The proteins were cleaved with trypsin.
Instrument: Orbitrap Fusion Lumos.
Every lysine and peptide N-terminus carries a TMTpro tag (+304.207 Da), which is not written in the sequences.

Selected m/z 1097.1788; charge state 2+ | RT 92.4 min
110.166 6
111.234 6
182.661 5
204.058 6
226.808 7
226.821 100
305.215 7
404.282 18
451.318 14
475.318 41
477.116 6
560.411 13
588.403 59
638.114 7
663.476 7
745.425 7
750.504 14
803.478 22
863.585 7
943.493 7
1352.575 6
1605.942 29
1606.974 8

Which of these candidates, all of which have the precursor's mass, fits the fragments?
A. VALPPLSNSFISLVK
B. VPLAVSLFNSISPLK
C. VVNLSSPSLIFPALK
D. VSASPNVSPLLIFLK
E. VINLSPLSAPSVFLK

Best fit: A
The number of matched b and y ions is 9 for A, 2 for B, 2 for C, 2 for D and 2 for E.

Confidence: 0.99
Interpreted peaks: tag ion 305.215; b1 404.282; y1 451.318; b2 475.318; a3 560.411; b3 588.403; y3 663.476; y4 750.504; y12++ 803.478; y5 863.585; y12 1605.942